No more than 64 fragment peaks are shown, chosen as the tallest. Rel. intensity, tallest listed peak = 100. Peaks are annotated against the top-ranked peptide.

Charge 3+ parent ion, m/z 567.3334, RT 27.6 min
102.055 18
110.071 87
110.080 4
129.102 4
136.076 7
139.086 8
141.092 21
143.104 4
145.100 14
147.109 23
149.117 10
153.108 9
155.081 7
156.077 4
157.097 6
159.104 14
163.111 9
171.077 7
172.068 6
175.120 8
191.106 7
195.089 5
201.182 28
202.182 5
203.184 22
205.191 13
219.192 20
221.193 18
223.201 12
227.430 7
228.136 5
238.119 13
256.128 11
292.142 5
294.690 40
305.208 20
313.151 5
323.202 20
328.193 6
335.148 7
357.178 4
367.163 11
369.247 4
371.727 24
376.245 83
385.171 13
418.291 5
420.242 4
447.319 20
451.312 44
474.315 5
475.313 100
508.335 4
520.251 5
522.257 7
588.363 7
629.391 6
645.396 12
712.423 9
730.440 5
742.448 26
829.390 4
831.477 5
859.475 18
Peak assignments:
immonium E	102.055
immonium H	110.071
internal PG	155.081
internal PGT-H2O	238.119
internal PGT	256.128
y2^2	294.690
tag ion	305.208
y3^2	323.202
y4^2	371.727
b1	376.245
internal PGTE	385.171
a2	447.319
y1	451.312
b2	475.313
y2	588.363
b4	629.391
y3	645.396
b5-H2O	712.423
b5	730.440
y4	742.448
a6	831.477
b6	859.475
Interpretation: [iTRAQ8plex]-AVPGTEVPGHK[iTRAQ8plex] (secure)
Elemental formula: C62[13C]14H126N20[15N]2O21
Calculated mass: 1698.9878 Da
Precursor error: -5.6 ppm
Observed mass: 1698.978 Da

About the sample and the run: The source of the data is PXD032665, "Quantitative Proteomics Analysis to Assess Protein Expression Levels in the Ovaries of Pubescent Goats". The sample derives from Capra hircus. Experimental condition: strain: Anhui white goat; material: ovary; itraq mix: prepubertal and pubertal ovaries. Protein cleavage by trypsin. Spectra from Q Exactive HF.